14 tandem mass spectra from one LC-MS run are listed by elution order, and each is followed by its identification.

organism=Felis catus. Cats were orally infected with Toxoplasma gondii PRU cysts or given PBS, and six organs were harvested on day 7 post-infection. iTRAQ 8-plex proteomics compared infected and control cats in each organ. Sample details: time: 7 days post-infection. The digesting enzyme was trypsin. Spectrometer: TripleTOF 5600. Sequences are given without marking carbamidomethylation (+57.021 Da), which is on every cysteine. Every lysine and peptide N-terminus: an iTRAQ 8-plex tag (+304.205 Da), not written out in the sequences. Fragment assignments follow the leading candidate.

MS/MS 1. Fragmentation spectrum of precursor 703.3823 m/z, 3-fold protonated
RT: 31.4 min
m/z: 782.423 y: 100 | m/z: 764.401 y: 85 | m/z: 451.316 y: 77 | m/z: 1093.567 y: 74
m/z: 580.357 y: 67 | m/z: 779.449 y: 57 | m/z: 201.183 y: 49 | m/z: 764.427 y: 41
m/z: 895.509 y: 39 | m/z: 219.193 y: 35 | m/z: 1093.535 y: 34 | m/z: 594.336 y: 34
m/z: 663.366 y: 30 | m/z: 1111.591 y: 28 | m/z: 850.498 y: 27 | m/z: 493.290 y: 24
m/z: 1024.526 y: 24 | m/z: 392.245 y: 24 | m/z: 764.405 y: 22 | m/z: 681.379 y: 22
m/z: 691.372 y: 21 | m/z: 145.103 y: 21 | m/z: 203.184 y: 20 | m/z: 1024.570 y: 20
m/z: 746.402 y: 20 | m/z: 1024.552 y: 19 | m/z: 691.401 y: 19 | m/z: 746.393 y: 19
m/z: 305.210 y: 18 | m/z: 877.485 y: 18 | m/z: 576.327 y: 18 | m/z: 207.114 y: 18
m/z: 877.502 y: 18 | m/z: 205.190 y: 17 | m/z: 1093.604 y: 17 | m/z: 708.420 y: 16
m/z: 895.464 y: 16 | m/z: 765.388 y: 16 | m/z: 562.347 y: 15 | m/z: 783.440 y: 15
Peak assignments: 451.316: y1+ +K, 580.357: y2+ +E, 708.420: y3+ +Q, 779.449: y4+ +A, 850.498: y5+ +A, 392.245: b1+ +S, 493.290: b2+ +T, 594.336: b3+ +T, 681.379: b4+ +S, 782.423: b5+ +T, 895.509: b6+ +I, 1024.552: b7+ +E, 1111.591: b8+ +S, 562.347: y2-H2O+, 691.401: y3-NH3+, 576.327: b3-H2O+, 663.366: b4-H2O+, 764.405: b5-H2O+, 877.485: b6-H2O+, 1093.567: b8-H2O+
Likeliest peptide: STTSTIESFAAQEK
Confidence: 0.99

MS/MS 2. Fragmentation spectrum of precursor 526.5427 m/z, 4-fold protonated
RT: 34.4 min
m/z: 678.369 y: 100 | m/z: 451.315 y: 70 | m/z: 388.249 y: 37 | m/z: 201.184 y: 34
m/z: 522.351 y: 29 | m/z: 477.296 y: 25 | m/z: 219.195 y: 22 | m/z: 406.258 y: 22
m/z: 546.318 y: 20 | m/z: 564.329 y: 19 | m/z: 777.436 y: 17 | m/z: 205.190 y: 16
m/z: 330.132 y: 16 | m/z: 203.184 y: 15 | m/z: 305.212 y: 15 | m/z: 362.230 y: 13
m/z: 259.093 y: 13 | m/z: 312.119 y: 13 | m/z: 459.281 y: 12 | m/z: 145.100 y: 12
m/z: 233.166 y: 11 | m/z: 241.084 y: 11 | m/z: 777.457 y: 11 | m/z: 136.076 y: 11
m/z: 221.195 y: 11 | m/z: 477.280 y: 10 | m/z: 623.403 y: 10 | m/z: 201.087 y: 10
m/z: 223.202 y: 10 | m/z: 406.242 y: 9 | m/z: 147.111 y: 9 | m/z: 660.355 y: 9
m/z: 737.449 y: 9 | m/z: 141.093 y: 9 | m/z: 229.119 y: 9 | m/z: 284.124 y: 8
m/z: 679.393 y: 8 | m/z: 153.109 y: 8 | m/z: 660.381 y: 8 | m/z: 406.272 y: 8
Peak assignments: 451.315: y1+ +K, 522.351: y2+ +A, 623.403: y3+ +T, 737.449: y4+ +N, 406.258: b1+ +T, 477.296: b2+ +A, 564.329: b3+ +S, 678.369: b4+ +N, 777.436: b5+ +V, 459.281: b2-H2O+, 546.318: b3-H2O+, 660.355: b4-H2O+, 201.087: int EA, 229.119: int VE, 259.093: int EE, 305.212: intact tag
Likeliest peptide: TASNVEEAFINTAK
Confidence: 0.99

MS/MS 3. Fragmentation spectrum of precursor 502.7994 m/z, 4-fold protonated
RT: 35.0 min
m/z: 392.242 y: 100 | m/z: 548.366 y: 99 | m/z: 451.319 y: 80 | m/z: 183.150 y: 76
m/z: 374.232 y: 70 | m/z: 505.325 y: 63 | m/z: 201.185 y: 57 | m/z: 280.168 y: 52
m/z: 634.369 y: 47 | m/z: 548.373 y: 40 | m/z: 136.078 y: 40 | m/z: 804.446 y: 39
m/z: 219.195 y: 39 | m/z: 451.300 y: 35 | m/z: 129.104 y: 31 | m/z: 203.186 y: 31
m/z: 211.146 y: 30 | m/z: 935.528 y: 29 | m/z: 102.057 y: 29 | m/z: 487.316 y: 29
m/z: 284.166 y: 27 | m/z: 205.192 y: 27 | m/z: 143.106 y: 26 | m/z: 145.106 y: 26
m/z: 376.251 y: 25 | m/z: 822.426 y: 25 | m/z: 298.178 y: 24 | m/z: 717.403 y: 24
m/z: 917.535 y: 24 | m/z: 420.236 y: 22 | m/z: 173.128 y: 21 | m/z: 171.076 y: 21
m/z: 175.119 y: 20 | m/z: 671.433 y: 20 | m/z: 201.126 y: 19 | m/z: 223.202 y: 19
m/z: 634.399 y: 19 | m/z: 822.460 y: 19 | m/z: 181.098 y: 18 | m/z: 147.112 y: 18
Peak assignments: 451.319: y1+ +K, 548.373: y2+ +P, 392.242: b1+ +S, 505.325: b2+ +L, 634.369: b3+ +E, 822.460: b5+ +TS, 935.528: b6+ +L, 487.316: b2-H2O+, 717.403: b4-H2O+, 804.446: b5-H2O+, 917.535: b6-H2O+
Likeliest peptide: SLETSLVPLSEPK
Confidence: 0.99

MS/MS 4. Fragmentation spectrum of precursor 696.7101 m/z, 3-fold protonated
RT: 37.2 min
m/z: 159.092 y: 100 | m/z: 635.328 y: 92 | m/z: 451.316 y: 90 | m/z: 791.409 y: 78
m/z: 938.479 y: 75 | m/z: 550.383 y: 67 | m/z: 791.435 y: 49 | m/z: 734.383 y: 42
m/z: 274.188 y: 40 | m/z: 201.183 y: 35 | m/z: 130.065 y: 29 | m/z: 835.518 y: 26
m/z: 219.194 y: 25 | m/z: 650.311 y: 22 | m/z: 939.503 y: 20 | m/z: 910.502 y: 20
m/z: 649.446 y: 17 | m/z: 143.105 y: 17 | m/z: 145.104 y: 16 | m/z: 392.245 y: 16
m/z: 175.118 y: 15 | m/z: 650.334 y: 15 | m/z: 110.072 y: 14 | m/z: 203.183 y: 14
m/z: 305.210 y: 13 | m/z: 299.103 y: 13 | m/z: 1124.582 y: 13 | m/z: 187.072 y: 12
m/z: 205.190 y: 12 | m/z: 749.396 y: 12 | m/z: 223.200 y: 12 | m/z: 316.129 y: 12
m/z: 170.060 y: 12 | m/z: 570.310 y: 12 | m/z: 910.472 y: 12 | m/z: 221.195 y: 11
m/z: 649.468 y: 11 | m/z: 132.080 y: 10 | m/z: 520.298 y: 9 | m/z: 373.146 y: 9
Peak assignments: 451.316: y1+ +K, 550.383: y2+ +V, 649.446: y3+ +V, 835.518: y5+ +GE, 392.245: b1+ +S, 520.298: b2+ +Q, 635.328: b3+ +D, 734.383: b4+ +V, 791.409: b5+ +G, 938.479: b6+ +F, 1124.582: b7+ +W, 187.072: int EG, 316.129: int WE, 373.146: int WEG, 159.092: imm(W), 305.210: intact tag
Likeliest peptide: SQDVGFWEGEVVK
Confidence: 0.99

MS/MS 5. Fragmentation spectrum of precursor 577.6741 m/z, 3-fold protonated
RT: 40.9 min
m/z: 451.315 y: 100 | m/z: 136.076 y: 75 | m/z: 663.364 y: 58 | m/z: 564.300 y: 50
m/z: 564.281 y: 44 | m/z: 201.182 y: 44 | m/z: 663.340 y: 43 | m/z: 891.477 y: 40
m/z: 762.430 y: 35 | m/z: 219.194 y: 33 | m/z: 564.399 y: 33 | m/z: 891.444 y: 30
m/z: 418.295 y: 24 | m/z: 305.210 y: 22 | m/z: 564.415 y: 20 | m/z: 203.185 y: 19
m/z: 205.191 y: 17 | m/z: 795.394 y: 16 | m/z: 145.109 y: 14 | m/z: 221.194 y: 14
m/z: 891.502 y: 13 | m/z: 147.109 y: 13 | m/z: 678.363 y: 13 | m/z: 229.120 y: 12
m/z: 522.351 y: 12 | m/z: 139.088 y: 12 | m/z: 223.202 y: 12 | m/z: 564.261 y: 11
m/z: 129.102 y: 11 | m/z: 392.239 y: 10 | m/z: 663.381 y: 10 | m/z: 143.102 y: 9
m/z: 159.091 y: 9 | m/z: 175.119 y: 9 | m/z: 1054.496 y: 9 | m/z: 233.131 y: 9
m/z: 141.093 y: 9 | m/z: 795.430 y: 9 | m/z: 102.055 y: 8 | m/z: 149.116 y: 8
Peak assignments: 451.315: y1+ +K, 564.399: y2+ +L, 392.239: b1+ +S, 564.300: b3+ +GD, 663.364: b4+ +V, 762.430: b5+ +V, 891.477: b6+ +E, 229.120: int VE, 102.055: imm(E), 136.076: imm(Y)
Likeliest peptide: SGDVVEYLLK
Confidence: 0.99

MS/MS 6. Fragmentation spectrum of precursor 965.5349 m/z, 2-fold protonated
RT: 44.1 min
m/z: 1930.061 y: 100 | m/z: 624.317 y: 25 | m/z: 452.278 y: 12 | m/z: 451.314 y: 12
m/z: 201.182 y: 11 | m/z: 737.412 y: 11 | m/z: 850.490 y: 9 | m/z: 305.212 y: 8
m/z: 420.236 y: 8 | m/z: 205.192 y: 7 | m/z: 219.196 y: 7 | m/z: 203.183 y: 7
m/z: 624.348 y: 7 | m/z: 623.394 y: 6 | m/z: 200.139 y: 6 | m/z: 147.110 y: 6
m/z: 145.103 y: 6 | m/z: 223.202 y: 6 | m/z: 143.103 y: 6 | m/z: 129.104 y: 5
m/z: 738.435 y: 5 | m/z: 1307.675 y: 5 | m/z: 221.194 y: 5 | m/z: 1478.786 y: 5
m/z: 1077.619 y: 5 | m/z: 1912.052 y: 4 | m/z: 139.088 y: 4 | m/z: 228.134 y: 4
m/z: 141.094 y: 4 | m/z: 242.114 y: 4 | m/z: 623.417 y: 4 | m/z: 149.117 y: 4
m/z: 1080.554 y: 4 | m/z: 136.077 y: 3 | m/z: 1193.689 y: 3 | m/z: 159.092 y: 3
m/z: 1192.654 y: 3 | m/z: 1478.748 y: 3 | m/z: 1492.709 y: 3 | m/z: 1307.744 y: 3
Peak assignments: 451.314: y1+ +K, 623.394: y3+ +TA, 738.435: y4+ +D, 1193.689: y8+, 1478.786: y11+ +GDL, 452.278: b1+ +F, 624.317: b3+ +GD, 737.412: b4+ +L, 850.490: b5+ +L, 1077.619: b7+ +NI, 1192.654: b8+ +D, 1307.675: b9+ +D, 1930.061: precursor+, 305.212: intact tag
Likeliest peptide: FGDLLNIDDTAK
Confidence: 0.99

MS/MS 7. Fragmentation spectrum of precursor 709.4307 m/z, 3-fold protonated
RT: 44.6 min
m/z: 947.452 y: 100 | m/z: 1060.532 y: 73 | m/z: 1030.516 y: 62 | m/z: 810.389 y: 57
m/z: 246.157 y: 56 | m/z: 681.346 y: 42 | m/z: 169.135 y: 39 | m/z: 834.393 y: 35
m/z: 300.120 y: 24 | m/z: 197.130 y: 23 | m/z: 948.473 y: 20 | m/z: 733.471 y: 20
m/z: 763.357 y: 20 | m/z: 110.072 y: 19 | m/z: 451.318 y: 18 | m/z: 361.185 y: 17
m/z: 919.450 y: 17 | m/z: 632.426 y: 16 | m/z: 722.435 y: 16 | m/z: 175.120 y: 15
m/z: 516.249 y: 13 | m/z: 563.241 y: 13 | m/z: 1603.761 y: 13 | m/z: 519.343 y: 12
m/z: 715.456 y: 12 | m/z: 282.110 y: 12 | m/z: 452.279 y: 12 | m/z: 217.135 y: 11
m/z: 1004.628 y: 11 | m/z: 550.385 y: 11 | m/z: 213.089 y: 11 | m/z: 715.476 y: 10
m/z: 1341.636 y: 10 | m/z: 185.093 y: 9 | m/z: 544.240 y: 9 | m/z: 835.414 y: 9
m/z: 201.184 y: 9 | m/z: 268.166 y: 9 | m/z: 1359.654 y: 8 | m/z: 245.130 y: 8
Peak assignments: 451.318: y1+ +K, 550.385: y2+ +V, 722.435: y4+ +GD, 519.343: b2+ +TI, 632.426: b3+ +L, 733.471: b4+ +T, 1004.628: b7+ +LTG
Likeliest peptide: TILTLTGVSTLGDVK
Confidence: 0.90

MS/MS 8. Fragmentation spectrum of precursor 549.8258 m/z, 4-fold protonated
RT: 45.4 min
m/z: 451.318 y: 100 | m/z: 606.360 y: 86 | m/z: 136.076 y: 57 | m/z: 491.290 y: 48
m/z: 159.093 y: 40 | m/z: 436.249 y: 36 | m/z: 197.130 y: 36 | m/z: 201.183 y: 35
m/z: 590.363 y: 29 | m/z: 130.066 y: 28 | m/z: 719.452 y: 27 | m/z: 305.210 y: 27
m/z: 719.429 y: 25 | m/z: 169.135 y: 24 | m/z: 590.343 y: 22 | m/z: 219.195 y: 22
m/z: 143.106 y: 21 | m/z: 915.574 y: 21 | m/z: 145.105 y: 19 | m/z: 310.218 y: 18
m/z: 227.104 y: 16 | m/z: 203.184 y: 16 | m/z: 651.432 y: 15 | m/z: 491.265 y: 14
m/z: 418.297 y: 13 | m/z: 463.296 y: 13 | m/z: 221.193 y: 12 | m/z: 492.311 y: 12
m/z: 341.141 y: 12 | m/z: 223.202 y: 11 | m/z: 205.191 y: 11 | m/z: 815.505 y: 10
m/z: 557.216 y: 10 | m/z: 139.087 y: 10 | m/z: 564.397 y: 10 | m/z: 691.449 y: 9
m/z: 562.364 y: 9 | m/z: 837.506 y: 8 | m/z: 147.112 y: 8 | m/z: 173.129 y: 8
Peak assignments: 451.318: y1+ +K, 436.249: b1+ +M, 606.360: b3+ +LG, 719.452: b4+ +I, 915.574: b6+ +PV, 691.449: a4+, 136.076: imm(Y)
Likeliest peptide: MLGIPVIVTEQYPK
Confidence: 0.90

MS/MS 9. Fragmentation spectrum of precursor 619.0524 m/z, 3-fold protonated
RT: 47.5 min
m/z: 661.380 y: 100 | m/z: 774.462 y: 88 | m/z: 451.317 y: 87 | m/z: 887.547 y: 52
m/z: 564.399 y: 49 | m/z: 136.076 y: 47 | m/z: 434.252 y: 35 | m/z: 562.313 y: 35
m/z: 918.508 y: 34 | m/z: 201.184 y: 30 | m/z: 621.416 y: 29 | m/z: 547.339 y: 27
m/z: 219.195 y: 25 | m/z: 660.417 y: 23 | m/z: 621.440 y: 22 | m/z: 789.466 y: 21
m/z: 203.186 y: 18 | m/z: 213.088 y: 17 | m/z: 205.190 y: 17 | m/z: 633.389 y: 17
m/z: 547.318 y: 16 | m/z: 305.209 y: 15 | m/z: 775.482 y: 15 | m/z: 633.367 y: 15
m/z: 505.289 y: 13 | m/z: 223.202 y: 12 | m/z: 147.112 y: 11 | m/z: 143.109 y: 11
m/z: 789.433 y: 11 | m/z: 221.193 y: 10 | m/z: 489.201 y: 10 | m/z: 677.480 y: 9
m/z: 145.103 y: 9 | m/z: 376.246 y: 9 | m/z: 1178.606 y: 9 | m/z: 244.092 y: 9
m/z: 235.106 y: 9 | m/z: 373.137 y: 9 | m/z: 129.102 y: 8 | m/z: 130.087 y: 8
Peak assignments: 451.317: y1+ +K, 564.399: y2+ +I, 621.416: y3+ +G, 376.246: b1+ +A, 505.289: b2+ +E, 562.313: b3+ +G, 661.380: b4+ +V, 774.462: b5+ +I, 887.547: b6+ +I, 235.106: int YA, 136.076: imm(Y), 305.209: intact tag
Likeliest peptide: AEGVIIYAIGIK
Confidence: 0.99

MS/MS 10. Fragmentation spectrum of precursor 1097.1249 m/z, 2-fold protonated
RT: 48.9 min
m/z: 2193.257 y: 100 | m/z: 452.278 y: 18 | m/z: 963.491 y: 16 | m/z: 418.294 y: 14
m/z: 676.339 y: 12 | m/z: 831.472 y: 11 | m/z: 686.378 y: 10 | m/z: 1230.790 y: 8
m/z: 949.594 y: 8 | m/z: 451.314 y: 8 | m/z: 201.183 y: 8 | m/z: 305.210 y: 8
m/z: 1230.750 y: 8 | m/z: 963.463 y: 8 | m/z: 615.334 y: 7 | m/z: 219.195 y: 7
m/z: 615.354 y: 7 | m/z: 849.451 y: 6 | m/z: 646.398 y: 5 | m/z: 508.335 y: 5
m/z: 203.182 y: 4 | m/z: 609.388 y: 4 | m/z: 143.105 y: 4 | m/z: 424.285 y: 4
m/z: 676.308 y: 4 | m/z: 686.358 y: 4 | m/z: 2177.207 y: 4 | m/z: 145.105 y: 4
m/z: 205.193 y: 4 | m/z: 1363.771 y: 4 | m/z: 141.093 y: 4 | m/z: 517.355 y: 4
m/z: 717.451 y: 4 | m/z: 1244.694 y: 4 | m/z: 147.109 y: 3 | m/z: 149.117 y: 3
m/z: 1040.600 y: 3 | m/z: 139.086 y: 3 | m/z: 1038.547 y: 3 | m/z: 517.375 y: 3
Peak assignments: 451.314: y1+ +K, 508.335: y2+ +G, 609.388: y3+ +T, 949.594: y7+, 1230.790: y10+ +PLA, 452.278: b1+ +F, 615.354: b2+ +Y, 686.378: b3+ +A, 849.451: b4+ +Y, 963.491: b5+ +N, 424.285: a1+, 2193.257: precursor+, 305.210: intact tag
Likeliest peptide: FYAYNPLAGGLLTGK
Confidence: 0.99

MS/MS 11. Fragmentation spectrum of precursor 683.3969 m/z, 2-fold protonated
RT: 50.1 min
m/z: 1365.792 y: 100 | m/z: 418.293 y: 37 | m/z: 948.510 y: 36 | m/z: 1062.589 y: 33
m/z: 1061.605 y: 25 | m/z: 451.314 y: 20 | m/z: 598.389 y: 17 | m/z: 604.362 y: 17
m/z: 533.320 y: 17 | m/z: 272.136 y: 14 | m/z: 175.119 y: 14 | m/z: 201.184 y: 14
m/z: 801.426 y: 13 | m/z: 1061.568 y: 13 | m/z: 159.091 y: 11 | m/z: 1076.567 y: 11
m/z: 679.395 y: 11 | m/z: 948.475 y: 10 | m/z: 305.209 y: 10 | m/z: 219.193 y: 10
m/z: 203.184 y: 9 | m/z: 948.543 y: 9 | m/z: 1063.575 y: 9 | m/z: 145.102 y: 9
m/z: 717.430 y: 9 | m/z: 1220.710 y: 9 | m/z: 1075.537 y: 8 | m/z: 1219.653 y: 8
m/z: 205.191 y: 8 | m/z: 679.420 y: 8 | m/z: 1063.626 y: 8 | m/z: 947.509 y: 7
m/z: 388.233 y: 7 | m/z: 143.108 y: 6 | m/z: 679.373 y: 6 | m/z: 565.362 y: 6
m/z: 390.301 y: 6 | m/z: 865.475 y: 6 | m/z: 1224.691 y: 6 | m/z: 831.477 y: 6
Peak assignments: 175.119: y1+ +R, 388.233: y3+ +VN, 801.426: y6+ +NWI, 948.510: y7+ +F, 418.293: b1+ +L, 565.362: b2+ +F, 679.420: b3+ +N, 865.475: b4+ +W, 272.136: y2-NH3+, 390.301: a1+, 1365.792: precursor+, 159.091: imm(W)
Likeliest peptide: LFNWIVNR
Confidence: 0.99

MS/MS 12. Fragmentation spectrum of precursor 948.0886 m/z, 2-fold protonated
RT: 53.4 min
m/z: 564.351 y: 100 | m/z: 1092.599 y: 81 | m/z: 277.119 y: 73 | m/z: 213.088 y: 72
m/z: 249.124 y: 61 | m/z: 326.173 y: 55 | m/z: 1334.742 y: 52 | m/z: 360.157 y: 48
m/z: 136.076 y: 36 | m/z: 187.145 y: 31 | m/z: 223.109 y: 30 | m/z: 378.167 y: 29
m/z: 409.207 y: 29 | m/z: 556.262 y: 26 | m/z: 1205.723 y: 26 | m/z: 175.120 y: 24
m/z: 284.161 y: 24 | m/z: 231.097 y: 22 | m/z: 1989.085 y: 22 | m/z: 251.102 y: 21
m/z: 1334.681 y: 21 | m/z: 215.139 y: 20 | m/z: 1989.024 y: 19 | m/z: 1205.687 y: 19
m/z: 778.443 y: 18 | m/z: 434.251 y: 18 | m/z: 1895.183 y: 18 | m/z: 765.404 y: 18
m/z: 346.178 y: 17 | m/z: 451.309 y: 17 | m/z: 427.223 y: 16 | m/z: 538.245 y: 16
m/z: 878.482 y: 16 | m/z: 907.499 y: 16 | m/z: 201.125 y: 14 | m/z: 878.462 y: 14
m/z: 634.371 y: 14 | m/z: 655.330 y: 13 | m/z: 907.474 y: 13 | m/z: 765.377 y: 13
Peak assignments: 434.251: b1+ +E, 634.371: b3+ +TV, 765.404: b4+ +M, 878.482: b5+ +I, 1895.183: precursor+
Likeliest peptide: ETVMIIIGALVK
Confidence: 0.90

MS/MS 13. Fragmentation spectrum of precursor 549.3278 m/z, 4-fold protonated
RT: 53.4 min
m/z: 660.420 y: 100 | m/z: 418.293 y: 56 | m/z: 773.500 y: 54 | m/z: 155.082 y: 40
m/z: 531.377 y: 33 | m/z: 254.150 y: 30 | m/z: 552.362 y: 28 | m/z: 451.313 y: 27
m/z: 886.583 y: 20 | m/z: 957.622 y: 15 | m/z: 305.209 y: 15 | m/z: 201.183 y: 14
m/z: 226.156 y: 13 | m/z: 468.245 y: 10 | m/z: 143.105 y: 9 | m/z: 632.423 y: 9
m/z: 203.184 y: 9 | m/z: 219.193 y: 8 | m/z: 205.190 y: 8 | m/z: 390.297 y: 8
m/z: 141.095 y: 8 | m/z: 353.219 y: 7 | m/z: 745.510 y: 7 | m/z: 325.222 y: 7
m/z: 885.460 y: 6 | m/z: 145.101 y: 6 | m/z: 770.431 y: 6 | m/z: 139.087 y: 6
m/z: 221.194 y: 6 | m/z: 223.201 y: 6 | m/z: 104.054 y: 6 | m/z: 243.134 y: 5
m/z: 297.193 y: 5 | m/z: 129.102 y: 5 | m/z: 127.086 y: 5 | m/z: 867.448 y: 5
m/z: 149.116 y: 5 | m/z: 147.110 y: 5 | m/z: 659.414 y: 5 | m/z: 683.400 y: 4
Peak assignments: 451.313: y1+ +K, 552.362: y2+ +T, 683.400: y3+ +M, 770.431: y4+ +S, 885.460: y5+ +D, 418.293: b1+ +I, 531.377: b2+ +L, 660.420: b3+ +E, 773.500: b4+ +L, 886.583: b5+ +L, 957.622: b6+ +A, 867.448: y5-H2O+, 390.297: a1+, 632.423: a3+, 745.510: a4+, 127.086: int PG-CO, 155.082: int PG, 243.134: int LE, 468.245: int PGVVD, 104.054: imm(M), 305.209: intact tag
Likeliest peptide: ILELLAPGVVDSMTK
Confidence: 0.99

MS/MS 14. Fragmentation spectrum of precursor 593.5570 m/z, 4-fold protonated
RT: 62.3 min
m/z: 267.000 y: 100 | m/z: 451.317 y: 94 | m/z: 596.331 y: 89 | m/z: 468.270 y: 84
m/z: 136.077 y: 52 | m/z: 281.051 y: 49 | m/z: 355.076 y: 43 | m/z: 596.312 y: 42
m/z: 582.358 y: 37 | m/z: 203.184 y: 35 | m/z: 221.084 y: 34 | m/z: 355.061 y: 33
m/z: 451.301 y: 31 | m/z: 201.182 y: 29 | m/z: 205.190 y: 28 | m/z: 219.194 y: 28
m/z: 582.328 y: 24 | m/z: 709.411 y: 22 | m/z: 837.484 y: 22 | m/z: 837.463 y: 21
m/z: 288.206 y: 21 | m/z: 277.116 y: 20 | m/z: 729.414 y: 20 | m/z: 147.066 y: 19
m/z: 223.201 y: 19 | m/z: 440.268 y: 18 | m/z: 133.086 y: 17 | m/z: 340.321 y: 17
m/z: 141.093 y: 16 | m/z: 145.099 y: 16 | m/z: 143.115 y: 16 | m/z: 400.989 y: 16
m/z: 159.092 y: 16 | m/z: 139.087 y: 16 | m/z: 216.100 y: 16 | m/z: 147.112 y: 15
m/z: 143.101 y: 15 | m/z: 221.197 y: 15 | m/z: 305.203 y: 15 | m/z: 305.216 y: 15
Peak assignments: 451.317: y1+ +K, 582.358: y2+ +M, 729.414: y3+ +F, 468.270: b1+ +Y, 596.331: b2+ +Q, 709.411: b3+ +L, 837.484: b4+ +Q, 136.077: imm(Y)
Likeliest peptide: YQLQSQENFEAFMK
Confidence: 0.99